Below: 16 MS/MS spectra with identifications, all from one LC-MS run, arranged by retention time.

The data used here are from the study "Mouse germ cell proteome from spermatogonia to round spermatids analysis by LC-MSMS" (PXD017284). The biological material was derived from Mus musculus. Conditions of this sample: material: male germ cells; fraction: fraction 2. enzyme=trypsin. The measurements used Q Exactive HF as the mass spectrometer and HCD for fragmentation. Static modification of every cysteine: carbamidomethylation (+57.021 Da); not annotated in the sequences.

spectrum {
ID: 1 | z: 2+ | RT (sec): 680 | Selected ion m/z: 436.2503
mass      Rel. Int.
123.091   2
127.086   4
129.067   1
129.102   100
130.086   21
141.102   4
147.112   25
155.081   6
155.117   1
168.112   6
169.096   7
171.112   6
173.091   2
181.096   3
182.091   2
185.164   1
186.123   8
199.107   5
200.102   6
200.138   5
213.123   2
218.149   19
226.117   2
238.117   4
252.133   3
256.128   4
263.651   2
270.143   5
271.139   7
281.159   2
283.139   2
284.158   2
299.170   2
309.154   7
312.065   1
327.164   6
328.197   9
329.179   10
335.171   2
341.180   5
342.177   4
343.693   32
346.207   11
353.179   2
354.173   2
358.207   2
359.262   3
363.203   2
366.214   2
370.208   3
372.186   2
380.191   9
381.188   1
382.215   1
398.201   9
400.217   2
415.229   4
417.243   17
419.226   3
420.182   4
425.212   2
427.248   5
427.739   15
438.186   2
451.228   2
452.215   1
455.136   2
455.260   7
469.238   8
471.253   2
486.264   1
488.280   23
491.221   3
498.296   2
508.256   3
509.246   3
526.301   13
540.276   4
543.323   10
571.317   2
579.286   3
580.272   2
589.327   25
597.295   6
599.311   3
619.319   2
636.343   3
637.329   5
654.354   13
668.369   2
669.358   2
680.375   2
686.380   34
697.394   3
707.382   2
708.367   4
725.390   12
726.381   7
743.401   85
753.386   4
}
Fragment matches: {"147.112": "y1 +K", "218.149": "y2 +A", "346.207": "y3 +Q", "417.243": "y4 +A", "488.280": "y5 +A", "589.327": "y6 +T", "686.380": "y7 +P", "343.693": "y7^2", "743.401": "y8 +G", "186.123": "b2 +KG", "455.260": "b5 +PTA", "526.301": "b6 +A", "263.651": "b6^2", "654.354": "b7 +Q", "725.390": "b8 +A", "363.203": "b8^2", "129.102": "y1-H2O", "130.086": "y1-NH3", "200.138": "y2-H2O", "328.197": "y3-H2O", "329.179": "y3-NH3", "400.217": "y4-NH3", "471.253": "y5-NH3", "571.317": "y6-H2O", "668.369": "y7-H2O", "669.358": "y7-NH3", "726.381": "y8-NH3", "168.112": "b2-H2O", "169.096": "b2-NH3", "366.214": "b4-H2O", "636.343": "b7-H2O", "637.329": "b7-NH3", "707.382": "b8-H2O", "708.367": "b8-NH3", "697.394": "a8", "427.248": "prec-H2O^2", "427.739": "prec-NH3^2", "127.086": "GP-CO internal", "155.081": "GP internal", "171.112": "PT-CO internal", "173.091": "TA internal", "181.096": "PT-H2O internal", "199.107": "PT internal", "200.102": "AQ internal", "238.117": "GPT-H2O internal", "252.133": "PTA-H2O internal", "256.128": "GPT internal", "270.143": "PTA internal", "271.139": "AAQ internal", "327.164": "GPTA internal", "341.180": "PTAA internal", "342.177": "AAQA internal", "372.186": "TAAQ internal", "469.238": "PTAAQ internal", "540.276": "PTAAQA internal"}
Peptide call: KGPTAAQAK - 99%
Modified residues: none
Precursor mass error: -7.2 ppm
From protein: Endothelial differentiation-related factor 1 (Edf1, Q9JMG1)

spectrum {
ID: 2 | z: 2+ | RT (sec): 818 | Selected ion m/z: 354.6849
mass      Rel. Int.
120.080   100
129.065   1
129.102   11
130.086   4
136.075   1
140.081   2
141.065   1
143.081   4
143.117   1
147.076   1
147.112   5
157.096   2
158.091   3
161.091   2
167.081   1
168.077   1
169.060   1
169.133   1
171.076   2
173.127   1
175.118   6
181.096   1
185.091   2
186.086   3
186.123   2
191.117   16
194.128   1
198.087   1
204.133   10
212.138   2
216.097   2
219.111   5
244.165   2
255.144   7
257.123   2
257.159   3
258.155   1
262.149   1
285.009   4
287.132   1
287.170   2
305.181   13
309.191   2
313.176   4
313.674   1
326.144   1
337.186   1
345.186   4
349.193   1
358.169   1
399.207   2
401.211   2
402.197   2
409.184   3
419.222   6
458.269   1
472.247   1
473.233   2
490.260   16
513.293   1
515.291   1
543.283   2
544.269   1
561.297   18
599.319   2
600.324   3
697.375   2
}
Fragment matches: {"147.112": "y1 +K", "204.133": "y2 +G", "305.181": "y3 +T", "419.222": "y4 +N", "490.260": "y5 +A", "561.297": "y6 +A", "219.111": "b2 +FA", "129.102": "y1-H2O", "130.086": "y1-NH3", "186.123": "y2-H2O", "287.170": "y3-H2O", "401.211": "y4-H2O", "402.197": "y4-NH3", "472.247": "y5-H2O", "473.233": "y5-NH3", "543.283": "y6-H2O", "544.269": "y6-NH3", "191.117": "a2", "143.081": "AA internal", "158.091": "AN-CO internal", "186.086": "AN internal", "198.087": "NT-H2O internal", "216.097": "NT internal", "257.123": "AAN internal", "287.132": "ANT internal", "358.169": "AANT internal", "120.080": "immonium F"}
Peptide call: FAANTGK - 99%
Modified residues: none
Precursor mass error: -7.0 ppm
From protein: Nuclear receptor-binding factor 2 (Nrbf2, Q8VCQ3)

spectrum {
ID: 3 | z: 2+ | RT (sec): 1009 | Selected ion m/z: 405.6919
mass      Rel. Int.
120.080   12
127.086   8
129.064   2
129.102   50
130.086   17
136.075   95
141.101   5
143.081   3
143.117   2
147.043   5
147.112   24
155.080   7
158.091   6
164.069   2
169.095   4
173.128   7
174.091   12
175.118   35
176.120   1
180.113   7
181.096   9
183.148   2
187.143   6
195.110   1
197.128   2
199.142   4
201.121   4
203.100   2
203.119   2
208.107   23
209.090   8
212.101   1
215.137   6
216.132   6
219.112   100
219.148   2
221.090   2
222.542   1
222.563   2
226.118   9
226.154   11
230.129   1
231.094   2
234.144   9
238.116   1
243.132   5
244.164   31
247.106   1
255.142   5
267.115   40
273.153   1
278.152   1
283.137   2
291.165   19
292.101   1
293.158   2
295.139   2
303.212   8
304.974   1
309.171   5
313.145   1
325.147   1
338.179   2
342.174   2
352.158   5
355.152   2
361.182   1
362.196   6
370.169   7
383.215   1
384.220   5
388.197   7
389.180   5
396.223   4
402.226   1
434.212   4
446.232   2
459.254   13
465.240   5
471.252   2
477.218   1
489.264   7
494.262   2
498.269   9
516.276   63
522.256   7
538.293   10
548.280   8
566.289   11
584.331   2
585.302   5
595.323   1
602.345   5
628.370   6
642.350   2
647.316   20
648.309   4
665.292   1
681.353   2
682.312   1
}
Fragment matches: {"147.112": "y1 +K", "234.144": "y2 +S", "291.165": "y3 +G", "459.254": "y5 +PA", "230.129": "y5^2", "516.276": "y6 +G", "647.316": "y7 +M", "129.102": "y1-H2O", "130.086": "y1-NH3", "216.132": "y2-H2O", "273.153": "y3-H2O", "498.269": "y6-H2O", "267.115": "a2", "226.118": "GPA internal", "283.137": "GPAG internal", "136.075": "immonium Y"}
Peptide call: YMGPAGSK - 99%
Modified residues: none
Precursor mass error: -6.1 ppm
From protein: DNA mismatch repair protein Msh2 (Msh2, P43247)

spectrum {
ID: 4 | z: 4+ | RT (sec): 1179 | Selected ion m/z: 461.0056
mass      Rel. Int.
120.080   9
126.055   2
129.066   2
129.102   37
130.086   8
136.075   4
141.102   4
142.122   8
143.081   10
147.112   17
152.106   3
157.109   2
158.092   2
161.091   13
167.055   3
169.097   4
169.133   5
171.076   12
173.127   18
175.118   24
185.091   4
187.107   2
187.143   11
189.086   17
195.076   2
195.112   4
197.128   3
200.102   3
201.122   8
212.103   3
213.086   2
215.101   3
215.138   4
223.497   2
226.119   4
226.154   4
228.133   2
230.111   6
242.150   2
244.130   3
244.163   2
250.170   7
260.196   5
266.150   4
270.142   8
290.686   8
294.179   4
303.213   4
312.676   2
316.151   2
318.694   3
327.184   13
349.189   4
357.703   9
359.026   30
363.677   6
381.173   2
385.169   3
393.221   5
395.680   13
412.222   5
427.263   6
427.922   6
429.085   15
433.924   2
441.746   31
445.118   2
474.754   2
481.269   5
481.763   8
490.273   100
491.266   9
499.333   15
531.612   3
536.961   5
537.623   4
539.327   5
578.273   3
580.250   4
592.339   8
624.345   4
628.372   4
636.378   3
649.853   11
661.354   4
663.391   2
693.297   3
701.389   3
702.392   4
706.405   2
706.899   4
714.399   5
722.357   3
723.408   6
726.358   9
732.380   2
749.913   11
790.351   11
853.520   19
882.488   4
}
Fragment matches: {"175.118": "y1 +R", "303.213": "y2 +K", "499.333": "y4 +PV", "250.170": "y4^2", "628.372": "y5 +E", "853.520": "y7 +PK", "427.263": "y7^2", "592.339": "y10^2 +SDK", "649.853": "y11^2 +D", "749.913": "y13^2 +SL", "215.138": "b2 +LT", "157.109": "y1-H2O", "158.092": "y1-NH3", "197.128": "b2-H2O", "412.222": "b4-H2O", "187.143": "a2"}
Peptide call: LTQSLDSDKPKEPVKR - 99%
Modified residues: none
Precursor mass error: -6.6 ppm
From protein: Ras association (RalGDS/AF-6) and pleckstrin homology domains 1 (Raph1, F2Z3U3)

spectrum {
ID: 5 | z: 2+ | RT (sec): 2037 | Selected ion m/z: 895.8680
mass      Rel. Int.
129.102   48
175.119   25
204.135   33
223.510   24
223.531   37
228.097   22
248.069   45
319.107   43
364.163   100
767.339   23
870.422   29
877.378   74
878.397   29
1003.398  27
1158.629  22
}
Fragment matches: {"204.135": "y2 +GK", "364.163": "y3 +C", "1003.398": "y8", "248.069": "b2 +SC", "319.107": "b3 +A", "129.102": "y1-H2O"}
Peptide call: SCASPVWHCDQVCGK - 90%
Modified residues: only the fixed ones
Precursor mass error: -6.7 ppm
From protein: Nuclear transcription factor, X-box binding-like 1 (Nfxl1, E9Q8I7)

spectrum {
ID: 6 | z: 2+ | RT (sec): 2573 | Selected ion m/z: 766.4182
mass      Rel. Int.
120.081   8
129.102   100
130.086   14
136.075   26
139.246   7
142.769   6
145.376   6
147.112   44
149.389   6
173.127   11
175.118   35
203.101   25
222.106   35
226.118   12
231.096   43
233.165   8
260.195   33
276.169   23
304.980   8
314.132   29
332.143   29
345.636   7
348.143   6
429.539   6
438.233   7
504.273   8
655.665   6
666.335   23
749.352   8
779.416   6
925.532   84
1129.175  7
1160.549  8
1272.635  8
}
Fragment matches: {"147.112": "y1 +K", "260.195": "y2 +L", "925.532": "y8", "231.096": "b2 +TE", "332.143": "b3 +T", "1272.635": "b11", "129.102": "y1-H2O", "130.086": "y1-NH3", "314.132": "b3-H2O", "203.101": "a2", "276.169": "FK internal", "438.233": "PPKD internal", "120.081": "immonium F"}
Peptide call: TETFKPPKDIDLK - 90%
Modified residues: none
Precursor mass error: -4.9 ppm
From protein: U3 small nucleolar RNA-associated protein 25 homolog (Utp25, Q8BTT6)

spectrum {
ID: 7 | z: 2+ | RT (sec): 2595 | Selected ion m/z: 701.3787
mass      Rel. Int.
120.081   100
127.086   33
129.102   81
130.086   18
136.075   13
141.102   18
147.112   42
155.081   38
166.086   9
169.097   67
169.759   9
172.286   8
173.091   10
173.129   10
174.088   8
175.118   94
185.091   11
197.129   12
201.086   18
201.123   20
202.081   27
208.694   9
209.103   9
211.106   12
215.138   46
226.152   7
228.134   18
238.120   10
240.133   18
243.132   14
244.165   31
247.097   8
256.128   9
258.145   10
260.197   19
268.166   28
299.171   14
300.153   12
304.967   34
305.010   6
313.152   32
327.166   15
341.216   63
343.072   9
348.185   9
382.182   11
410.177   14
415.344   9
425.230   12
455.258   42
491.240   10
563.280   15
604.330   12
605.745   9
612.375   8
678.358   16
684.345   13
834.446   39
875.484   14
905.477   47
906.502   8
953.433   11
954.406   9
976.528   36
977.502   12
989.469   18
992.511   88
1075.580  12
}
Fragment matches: {"147.112": "y1 +K", "491.240": "y4 +SQE", "604.330": "y5 +L", "875.484": "y8 +ATV", "976.528": "y9 +T", "1075.580": "y10 +V", "256.128": "b3 +ASP", "327.166": "b4 +A", "129.102": "y1-H2O", "130.086": "y1-NH3", "258.145": "y2-H2O", "238.120": "b3-H2O", "228.134": "a3", "299.171": "a4"}
Peptide call: ASPAVTATVLSQEK - 90%
Modified residues: none
Precursor mass error: -5.9 ppm
From protein: Nuclear receptor co-repressor 2 (Ncor2, D3Z2J5)
Further peaks fit a co-eluting peptide: NSAHSAGVGAIFDR [z=2] - y1 175.118, b2 202.081, b4 410.177, y6 678.358, y8 834.446, y9 905.477, y10 992.511

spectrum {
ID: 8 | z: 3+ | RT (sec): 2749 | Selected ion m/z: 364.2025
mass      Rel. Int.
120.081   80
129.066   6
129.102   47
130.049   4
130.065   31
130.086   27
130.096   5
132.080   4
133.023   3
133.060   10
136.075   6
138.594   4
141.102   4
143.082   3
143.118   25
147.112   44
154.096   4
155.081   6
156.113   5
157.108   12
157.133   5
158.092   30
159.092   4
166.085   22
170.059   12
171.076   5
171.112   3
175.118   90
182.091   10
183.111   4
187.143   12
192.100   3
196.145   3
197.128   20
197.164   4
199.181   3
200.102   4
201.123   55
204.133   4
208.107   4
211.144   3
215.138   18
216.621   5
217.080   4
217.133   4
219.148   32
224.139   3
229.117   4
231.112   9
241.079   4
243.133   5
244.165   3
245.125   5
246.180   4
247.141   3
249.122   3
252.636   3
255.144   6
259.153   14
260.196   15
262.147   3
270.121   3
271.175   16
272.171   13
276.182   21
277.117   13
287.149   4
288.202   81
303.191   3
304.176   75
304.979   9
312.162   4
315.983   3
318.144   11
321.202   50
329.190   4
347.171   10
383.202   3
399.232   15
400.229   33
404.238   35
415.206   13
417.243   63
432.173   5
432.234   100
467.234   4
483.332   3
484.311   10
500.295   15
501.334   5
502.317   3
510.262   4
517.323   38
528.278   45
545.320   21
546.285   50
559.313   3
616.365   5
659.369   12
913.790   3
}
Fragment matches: {"175.118": "y1 +R", "288.202": "y2 +L", "417.243": "y3 +E", "546.285": "y4 +E", "659.369": "y5 +L", "304.176": "b2 +RF", "432.234": "b3 +Q", "216.621": "b3^2", "545.320": "b4 +L", "157.108": "y1-H2O", "158.092": "y1-NH3", "271.175": "y2-NH3", "399.232": "y3-H2O", "528.278": "y4-H2O", "287.149": "b2-NH3", "415.206": "b3-NH3", "208.107": "b3-NH3^2", "276.182": "a2", "404.238": "a3", "517.323": "a4", "215.138": "LE-CO internal", "243.133": "LE internal", "120.081": "immonium F"}
Peptide call: RFQLEELR - 99%
Modified residues: none
Precursor mass error: -6.8 ppm
From protein: Ataxin-2-like protein (Atxn2l, Q7TQH0)

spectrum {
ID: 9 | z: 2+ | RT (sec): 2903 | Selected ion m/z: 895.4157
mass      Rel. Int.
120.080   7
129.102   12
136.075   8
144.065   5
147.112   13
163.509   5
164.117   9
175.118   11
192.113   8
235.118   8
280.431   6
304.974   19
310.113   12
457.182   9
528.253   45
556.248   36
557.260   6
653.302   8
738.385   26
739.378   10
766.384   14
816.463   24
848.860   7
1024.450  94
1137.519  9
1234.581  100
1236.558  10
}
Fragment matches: {"175.118": "y1 +R", "1024.450": "y8", "1137.519": "y9 +I", "1234.581": "y10 +P", "556.248": "b5", "653.302": "b6 +P", "766.384": "b7 +I", "528.253": "a5", "738.385": "a7", "235.118": "HP internal", "310.113": "GDH internal", "457.182": "FGDH internal", "120.080": "immonium F", "136.075": "immonium Y"}
Peptide call: VFGDHPIPQYEMNSR - 90%
Modified residues: none
Precursor mass error: -4.8 ppm
From protein: HAUS augmin-like complex subunit 1 (Haus1, Q8BHX1)

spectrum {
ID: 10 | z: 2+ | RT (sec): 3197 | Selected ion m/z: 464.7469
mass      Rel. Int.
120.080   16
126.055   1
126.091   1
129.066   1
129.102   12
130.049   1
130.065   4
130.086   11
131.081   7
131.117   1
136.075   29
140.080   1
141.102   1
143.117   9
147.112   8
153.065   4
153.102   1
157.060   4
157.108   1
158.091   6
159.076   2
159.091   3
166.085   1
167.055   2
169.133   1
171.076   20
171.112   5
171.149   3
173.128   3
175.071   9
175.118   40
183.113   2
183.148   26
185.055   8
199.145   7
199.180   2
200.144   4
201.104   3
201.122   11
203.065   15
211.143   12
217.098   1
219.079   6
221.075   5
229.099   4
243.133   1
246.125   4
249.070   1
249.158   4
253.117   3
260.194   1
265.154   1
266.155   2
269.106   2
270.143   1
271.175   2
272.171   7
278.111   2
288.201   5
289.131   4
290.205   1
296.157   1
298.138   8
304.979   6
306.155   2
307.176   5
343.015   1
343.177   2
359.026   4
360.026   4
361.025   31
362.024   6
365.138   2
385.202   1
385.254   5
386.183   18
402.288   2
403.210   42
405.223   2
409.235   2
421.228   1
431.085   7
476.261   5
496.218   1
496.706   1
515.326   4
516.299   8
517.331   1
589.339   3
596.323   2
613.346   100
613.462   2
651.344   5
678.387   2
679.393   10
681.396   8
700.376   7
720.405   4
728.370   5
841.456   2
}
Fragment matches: {"175.118": "y1 +R", "306.155": "y2 +M", "403.210": "y3 +P", "613.346": "y5 +PL", "307.176": "y5^2", "203.065": "b2 +DS", "157.108": "y1-H2O", "158.091": "y1-NH3", "289.131": "y2-NH3", "385.202": "y3-H2O", "386.183": "y3-NH3", "596.323": "y5-NH3", "185.055": "b2-H2O", "298.138": "b3-H2O", "175.071": "a2"}
Peptide call: DSLPLPMR - 99%
Modified residues: none
Precursor mass error: -6.0 ppm
From protein: G-protein-signaling modulator 1 (Gpsm1, Q6IR34)

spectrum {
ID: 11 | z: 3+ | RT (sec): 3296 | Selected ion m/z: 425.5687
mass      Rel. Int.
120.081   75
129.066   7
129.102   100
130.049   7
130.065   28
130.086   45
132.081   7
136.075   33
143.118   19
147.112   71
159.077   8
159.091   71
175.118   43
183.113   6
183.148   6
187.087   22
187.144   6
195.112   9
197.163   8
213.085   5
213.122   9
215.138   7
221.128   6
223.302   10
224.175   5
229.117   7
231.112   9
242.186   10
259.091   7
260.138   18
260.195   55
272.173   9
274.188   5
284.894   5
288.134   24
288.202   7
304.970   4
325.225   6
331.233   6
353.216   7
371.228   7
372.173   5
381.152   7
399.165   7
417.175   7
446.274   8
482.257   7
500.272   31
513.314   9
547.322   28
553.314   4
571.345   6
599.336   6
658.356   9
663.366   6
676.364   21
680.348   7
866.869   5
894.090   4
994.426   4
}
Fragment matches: {"147.112": "y1 +K", "260.195": "y2 +L", "446.274": "y3 +W", "547.322": "y4 +T", "676.364": "y5 +E", "242.186": "b2 +KI", "371.228": "b3 +E", "500.272": "b4 +E", "599.336": "b5 +V", "129.102": "y1-H2O", "130.086": "y1-NH3", "658.356": "y5-H2O", "224.175": "b2-H2O", "353.216": "b3-H2O", "482.257": "b4-H2O", "571.345": "a5", "372.173": "IEE internal", "399.165": "ETW-H2O internal", "417.175": "ETW internal", "159.091": "immonium W"}
Peptide call: KIEEVETWLK - 99%
Modified residues: none
Precursor mass error: -5.9 ppm
From protein: Cell cycle checkpoint protein RAD17 (Rad17, Q6NXW6)

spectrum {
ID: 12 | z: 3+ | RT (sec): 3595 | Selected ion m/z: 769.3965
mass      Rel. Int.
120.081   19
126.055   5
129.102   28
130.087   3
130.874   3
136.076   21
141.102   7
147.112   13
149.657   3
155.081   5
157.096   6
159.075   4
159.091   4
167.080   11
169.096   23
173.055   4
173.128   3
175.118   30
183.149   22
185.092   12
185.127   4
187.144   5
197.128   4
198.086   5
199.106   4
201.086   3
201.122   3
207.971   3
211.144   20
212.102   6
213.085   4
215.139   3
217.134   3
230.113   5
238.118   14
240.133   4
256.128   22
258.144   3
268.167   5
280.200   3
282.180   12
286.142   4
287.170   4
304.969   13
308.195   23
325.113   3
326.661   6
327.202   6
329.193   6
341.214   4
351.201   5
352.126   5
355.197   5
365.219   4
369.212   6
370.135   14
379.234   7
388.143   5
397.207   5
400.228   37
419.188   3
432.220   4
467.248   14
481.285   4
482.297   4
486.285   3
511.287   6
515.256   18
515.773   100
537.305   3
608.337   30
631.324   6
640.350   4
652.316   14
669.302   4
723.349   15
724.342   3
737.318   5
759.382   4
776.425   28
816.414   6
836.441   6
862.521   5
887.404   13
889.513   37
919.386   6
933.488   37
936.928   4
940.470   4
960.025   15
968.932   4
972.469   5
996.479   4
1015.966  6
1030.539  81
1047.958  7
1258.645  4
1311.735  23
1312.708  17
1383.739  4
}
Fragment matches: {"175.118": "y1 +R", "329.193": "y3 +PG", "400.228": "y4 +A", "515.256": "y5 +D", "652.316": "y6 +H", "326.661": "y6^2", "723.349": "y7 +A", "836.441": "y8 +L", "933.488": "y9 +P", "467.248": "y9^2", "1030.539": "y10 +P", "515.773": "y10^2", "960.025": "y20^2", "173.055": "b2 +GD", "388.143": "b5 +GGT", "370.135": "b5-H2O", "1258.645": "b15-H2O", "212.102": "GTA-H2O internal", "230.113": "GTA internal", "238.118": "GTP-H2O internal", "240.133": "AAP internal", "256.128": "GTP internal", "268.167": "PIG internal", "282.180": "PAL internal", "308.195": "PPI internal", "365.219": "PPIG internal", "369.212": "PIGT internal", "379.234": "PALP internal", "511.287": "PIGTAA internal", "537.305": "PPIGTA internal"}
Peptide call: GDGGTPPIGTAAPALPPLAHDAPGR - 99%
Modified residues: none
Precursor mass error: -6.0 ppm
From protein: Histone-lysine N-methyltransferase EHMT2 (Ehmt2, Q9Z148)

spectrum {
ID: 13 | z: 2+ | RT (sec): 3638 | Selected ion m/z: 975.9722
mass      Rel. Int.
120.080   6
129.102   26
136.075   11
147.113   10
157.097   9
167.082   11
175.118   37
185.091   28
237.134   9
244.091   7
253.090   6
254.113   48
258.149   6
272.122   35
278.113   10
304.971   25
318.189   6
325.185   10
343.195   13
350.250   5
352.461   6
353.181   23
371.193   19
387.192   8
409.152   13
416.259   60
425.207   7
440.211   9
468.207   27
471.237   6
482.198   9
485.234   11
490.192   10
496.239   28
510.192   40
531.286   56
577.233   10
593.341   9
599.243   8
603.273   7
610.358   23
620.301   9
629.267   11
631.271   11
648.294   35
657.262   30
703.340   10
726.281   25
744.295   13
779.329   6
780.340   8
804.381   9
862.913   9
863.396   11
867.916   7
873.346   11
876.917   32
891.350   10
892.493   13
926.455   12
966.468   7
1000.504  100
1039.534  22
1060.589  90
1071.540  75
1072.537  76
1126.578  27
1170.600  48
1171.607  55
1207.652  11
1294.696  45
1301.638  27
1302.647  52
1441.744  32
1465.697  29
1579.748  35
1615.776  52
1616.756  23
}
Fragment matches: {"175.118": "y1 +R", "416.259": "y3 +LQ", "610.358": "y5 +PP", "892.493": "y8 +PAN", "1060.589": "y10 +PA", "1207.652": "y11 +F", "1294.696": "y12 +S", "1441.744": "y13 +F", "244.091": "b2 +DQ", "510.192": "b4 +EH", "657.262": "b5 +F", "744.295": "b6 +S", "891.350": "b7 +F", "593.341": "y5-NH3", "726.281": "b6-H2O", "873.346": "b7-H2O", "482.198": "a4", "629.267": "a5", "120.080": "immonium F"}
Peptide call: DQEHFSFPAPANPPLQR - 99%
Modified residues: none
Precursor mass error: -4.4 ppm
From protein: Serine/threonine-protein kinase A-Raf (Araf, P04627)

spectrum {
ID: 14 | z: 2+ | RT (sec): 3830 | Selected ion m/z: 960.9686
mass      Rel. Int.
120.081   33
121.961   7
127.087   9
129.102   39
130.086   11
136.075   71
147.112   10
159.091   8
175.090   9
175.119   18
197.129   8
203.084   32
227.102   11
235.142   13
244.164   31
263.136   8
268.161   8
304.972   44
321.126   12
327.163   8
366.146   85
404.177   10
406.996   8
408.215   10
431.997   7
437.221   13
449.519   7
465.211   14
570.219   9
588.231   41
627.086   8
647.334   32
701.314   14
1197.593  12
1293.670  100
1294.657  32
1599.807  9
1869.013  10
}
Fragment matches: {"147.112": "y1 +K", "244.164": "y2 +P", "1293.670": "y12", "647.334": "y12^2", "203.084": "b2 +AM", "366.146": "b3 +Y", "465.211": "b4 +V", "129.102": "y1-H2O", "130.086": "y1-NH3", "175.090": "a2", "437.221": "a4", "227.102": "PE internal", "235.142": "YV-CO internal", "263.136": "YV internal", "136.075": "immonium Y"}
Peptide call: AMYVYPPNVESSPELPK - 90%
Modified residues: none
Precursor mass error: -5.9 ppm
From protein: Phosphatidylinositol 4,5-bisphosphate 3-kinase catalytic subunit alpha isoform (Pik3ca, P42337)

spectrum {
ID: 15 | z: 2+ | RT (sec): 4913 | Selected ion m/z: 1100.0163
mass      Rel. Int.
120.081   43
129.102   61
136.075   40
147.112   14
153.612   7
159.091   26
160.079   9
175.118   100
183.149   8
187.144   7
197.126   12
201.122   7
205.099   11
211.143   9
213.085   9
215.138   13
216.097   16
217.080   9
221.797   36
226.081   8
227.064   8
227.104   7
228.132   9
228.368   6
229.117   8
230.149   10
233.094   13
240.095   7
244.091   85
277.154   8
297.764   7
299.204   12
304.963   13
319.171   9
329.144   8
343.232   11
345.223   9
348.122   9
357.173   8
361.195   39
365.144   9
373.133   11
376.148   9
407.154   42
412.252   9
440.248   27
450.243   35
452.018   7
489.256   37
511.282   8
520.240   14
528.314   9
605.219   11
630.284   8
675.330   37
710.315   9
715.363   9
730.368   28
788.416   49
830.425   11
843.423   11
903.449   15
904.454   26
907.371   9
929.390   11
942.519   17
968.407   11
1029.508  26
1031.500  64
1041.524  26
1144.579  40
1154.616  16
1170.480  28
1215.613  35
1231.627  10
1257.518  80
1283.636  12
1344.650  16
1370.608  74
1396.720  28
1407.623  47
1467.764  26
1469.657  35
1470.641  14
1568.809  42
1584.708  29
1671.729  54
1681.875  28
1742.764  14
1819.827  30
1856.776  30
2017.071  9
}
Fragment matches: {"175.118": "y1 +R", "450.243": "y3 +FQ", "968.407": "y7", "1170.480": "y9 +AM", "1257.518": "y10 +S", "1370.608": "y11 +L", "1469.657": "y12 +V", "1584.708": "y13 +D", "1671.729": "y14 +S", "1742.764": "y15 +A", "230.149": "b2 +KT", "343.232": "b3 +L", "528.314": "b5 +NA", "730.368": "b7 +SD", "942.519": "b9 +VL", "1231.627": "b12 +SAM", "440.248": "b4-NH3", "511.282": "b5-NH3", "120.081": "immonium F"}
Peptide call: KTLNASDVLSAMEEMEFQR - 99%
Modified residues: none
Precursor mass error: -7.6 ppm
From protein: DNA polymerase epsilon subunit 3 (Pole3, Q9JKP7)

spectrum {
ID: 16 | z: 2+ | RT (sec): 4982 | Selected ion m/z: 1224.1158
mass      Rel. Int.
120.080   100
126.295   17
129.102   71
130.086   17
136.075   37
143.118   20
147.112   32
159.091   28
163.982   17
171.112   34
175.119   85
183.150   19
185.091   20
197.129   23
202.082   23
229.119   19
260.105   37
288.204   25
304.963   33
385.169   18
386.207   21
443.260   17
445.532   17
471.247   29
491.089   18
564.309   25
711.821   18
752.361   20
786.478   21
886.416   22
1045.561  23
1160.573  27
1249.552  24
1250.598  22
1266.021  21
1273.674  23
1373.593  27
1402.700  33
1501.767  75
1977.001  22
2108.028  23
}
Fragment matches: {"175.119": "y1 +R", "288.204": "y2 +L", "786.478": "y7", "1045.561": "y10 +SGD", "1160.573": "y11 +D", "1273.674": "y12 +L", "1501.767": "y14 +VE", "1977.001": "y18", "171.112": "b2 +AV", "1402.700": "b13", "143.118": "a2", "202.082": "SN internal", "229.119": "VE internal", "120.080": "immonium F"}
Peptide call: AVSNVFNDVVELDSGDGNITLLR - 90%
Modified residues: none
Precursor mass error: -6.9 ppm
From protein: Probable ubiquitin carboxyl-terminal hydrolase MINDY-4 (Mindy4, Q3UQI9)